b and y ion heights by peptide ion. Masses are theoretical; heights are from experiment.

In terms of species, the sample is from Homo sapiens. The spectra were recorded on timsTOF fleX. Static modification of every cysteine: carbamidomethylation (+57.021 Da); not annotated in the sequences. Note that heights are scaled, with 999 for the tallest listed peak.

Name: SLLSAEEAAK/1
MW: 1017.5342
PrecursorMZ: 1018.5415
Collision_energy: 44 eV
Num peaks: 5
547.272 196 y(5)+
601.319 480 b(6)+
705.341 460 y(7)+
730.362 382 b(7)+
801.399 999 b(8)+

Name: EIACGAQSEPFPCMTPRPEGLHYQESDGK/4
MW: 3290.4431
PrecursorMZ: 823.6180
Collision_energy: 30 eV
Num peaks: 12
314.171 549 b(3)+
474.202 450 b(4)+
602.260 594 b(6)+
730.319 648 b(7)+
817.351 504 b(8)+
826.358 378 y(7)+
857.413 603 y(15)++
946.393 531 b(9)+
1051.475 999 y(18)++
1125.009 747 y(19)++
1165.024 468 b(21)++
1173.536 630 y(20)++

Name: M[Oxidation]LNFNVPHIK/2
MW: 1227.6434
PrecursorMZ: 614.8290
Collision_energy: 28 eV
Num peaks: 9
494.309 634 y(4)+
593.377 573 y(5)+
636.281 560 b(5)+
707.420 475 y(6)+
735.349 560 b(6)+
854.488 487 y(7)+
968.531 548 y(8)+
1081.615 110 y(9)+
1082.545 999 b(9)+

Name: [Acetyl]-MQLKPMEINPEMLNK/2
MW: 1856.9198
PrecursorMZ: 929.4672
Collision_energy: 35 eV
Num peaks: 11
261.156 722 y(2)+
302.117 999 b(2)+
415.201 907 b(3)+
731.376 722 y(6)+
845.419 461 y(7)+
900.432 707 b(7)+
958.503 707 y(8)+
1013.516 384 b(8)+
1127.559 476 b(9)+
1315.638 615 y(11)+
1443.733 676 y(12)+

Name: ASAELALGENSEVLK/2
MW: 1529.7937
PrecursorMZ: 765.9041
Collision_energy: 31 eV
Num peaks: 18
260.197 631 y(2)+
359.156 560 b(4)+
359.265 241 y(3)+
472.240 461 b(5)+
488.308 439 y(4)+
543.277 428 b(6)+
575.340 406 y(5)+
656.361 741 b(7)+
689.383 258 y(6)+
713.383 313 b(8)+
818.425 543 y(7)+
842.425 483 b(9)+
875.447 999 y(8)+
956.468 99 b(10)+
988.531 357 y(9)+
1059.568 626 y(10)+
1172.652 329 y(11)+
1271.611 126 b(13)+

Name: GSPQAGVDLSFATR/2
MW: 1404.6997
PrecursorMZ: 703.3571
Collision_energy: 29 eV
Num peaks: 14
347.204 622 y(3)+
441.209 462 b(5)+
494.272 179 y(4)+
498.231 622 b(6)+
581.304 584 y(5)+
597.299 556 b(7)+
694.388 688 y(6)+
712.326 490 b(8)+
809.415 471 y(7)+
825.410 264 b(9)+
908.484 999 y(8)+
965.505 462 y(9)+
1036.542 631 y(10)+
1164.601 226 y(11)+

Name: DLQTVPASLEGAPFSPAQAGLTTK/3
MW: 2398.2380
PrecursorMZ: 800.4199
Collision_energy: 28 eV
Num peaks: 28
349.208 261 y(3)+
357.177 297 b(3)+
443.753 462 y(9)++
458.225 251 b(4)+
462.292 191 y(4)+
487.269 226 y(10)++
519.314 251 y(5)+
557.293 445 b(5)+
590.351 236 y(6)+
609.330 999 y(12)++
654.346 117 b(6)+
673.359 484 y(14)++
718.409 254 y(7)+
725.383 244 b(7)+
794.422 236 y(16)++
837.938 205 y(17)++
886.499 325 y(9)+
921.983 477 y(19)++
925.499 145 b(9)+
971.518 293 y(20)++
973.531 169 y(10)+
1022.042 470 y(21)++
1111.563 233 b(11)+
1120.600 236 y(11)+
1182.600 272 b(12)+
1217.652 194 y(12)+
1426.721 159 b(14)+
1513.753 74 b(15)+

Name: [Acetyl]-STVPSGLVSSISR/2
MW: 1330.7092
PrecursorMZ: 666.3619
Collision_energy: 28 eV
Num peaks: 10
231.098 550 b(2)+
330.166 532 b(3)+
514.251 323 b(5)+
648.367 443 y(6)+
684.356 658 b(7)+
783.425 155 b(8)+
818.473 239 y(8)+
957.489 269 b(10)+
1002.558 999 y(10)+
1101.626 191 y(11)+

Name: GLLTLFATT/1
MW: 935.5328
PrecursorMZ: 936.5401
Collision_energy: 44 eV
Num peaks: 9
284.197 349 b(3)+
385.245 364 b(4)+
439.219 395 y(4)+
498.329 449 b(5)+
552.303 643 y(5)+
645.397 666 b(6)+
716.434 999 b(7)+
766.435 248 y(7)+
817.482 434 b(8)+